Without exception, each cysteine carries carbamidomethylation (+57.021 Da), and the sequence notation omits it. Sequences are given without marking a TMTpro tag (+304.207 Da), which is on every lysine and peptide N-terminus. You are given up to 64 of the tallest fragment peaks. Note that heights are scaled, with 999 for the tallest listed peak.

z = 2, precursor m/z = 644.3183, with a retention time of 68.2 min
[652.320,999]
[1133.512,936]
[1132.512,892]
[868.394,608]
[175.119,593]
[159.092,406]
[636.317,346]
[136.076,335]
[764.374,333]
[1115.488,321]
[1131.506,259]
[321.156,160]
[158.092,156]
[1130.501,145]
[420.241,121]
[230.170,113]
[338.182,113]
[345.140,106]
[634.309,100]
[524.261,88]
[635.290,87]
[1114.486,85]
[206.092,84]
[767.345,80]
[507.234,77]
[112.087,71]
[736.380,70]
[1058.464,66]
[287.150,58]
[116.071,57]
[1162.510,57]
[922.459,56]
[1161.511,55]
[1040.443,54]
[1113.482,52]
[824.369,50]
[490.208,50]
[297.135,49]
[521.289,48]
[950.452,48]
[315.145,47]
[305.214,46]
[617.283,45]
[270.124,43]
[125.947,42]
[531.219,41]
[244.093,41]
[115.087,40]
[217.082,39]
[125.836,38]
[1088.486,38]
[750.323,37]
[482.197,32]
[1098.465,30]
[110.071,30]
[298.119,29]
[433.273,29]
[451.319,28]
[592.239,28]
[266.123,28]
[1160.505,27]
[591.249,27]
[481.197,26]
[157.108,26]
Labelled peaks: y1+ +R (175.119); y2+ +Y (338.182); y3+ +W (524.261); y4+ +Q (652.320); y5+ +D (767.345); y6+ +T (868.394); b1+ +D (420.241); b2+ +T (521.289); b3+ +D (636.317); b4+ +Q (764.374); b5+ +W (950.452); y1-H2O+ (157.108); y1-NH3+ (158.092); y2-NH3+ (321.156); y3-NH3+ (507.234); y4-H2O+ (634.309); y4-NH3+ (635.290); y5-NH3+ (750.323); a4+ (736.380); a5+ (922.459); int TD (217.082); int DQ (244.093); int QW-CO (287.150); int QW (315.145); int TDQ (345.140); int TDQW (531.219); imm. R-NH3 (112.087); imm. Y (136.076); imm. W (159.092); cleaved tag (305.214)
Possible peptides:
1. DTDQWYR (99%)
Mods: only the fixed ones | Mass error: +0.3 ppm | Backbone bonds with an ion: 6 of 6 | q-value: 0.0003 | From protein: Titin (TTN, Q8WZ42) | Order not fixed by the main ion series: none

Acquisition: The sample is from Homo sapiens. Protein digestion was performed with trypsin. The measurements used Orbitrap Exploris 480 as the mass spectrometer and HCD for fragmentation.